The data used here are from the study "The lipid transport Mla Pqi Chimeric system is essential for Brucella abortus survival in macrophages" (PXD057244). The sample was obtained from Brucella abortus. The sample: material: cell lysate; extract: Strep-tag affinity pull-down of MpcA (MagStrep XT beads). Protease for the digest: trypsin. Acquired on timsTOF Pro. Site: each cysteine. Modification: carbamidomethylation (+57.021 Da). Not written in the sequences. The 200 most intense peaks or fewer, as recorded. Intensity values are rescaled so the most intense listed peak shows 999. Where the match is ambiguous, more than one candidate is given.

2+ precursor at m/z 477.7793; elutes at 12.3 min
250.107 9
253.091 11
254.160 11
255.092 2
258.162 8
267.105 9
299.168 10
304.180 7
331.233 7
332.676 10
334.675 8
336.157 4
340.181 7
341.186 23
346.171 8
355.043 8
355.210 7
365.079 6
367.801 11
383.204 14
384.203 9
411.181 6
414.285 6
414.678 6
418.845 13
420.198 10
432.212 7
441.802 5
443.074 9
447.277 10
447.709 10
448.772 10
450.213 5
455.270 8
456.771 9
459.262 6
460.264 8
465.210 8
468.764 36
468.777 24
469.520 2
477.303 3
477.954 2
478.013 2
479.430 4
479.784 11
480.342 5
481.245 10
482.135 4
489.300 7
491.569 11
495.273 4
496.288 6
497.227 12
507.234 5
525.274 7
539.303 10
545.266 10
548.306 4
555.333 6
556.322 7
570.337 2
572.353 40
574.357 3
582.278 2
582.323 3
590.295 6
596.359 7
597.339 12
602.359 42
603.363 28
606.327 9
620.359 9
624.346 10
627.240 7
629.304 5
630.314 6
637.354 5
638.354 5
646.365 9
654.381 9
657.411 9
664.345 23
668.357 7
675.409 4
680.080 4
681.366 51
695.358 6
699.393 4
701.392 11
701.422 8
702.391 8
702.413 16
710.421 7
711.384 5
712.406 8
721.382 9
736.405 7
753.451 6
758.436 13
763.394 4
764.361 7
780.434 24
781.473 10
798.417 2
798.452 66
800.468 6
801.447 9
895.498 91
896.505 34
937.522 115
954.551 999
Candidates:
- RPELQGVR [99%]
Formula: C40H71N15O12 | Precursor mass error: +3.5 ppm | Share of listed intensity explained: 58% | Bond coverage: 7 of 7 | Protein: Efflux pump membrane transporter (BruAb1_0318, Q57F66) | Position in protein: 706-713 | Neutral mass: 953.544 Da
Marked peaks: b2 (254.16), b6-NH3++ (332.68), b6++ (341.19), a3 (355.21), b3 (383.20), y4 (459.26), precursor-H2O++ (468.78), b4 (496.29), y5 (572.35), b5-H2O (606.33), b5 (624.35), b6-NH3 (664.35), b6 (681.37), y6 (701.39), y6 iso1 (702.39), b7 (780.43), y7 (798.45), precursor (954.55)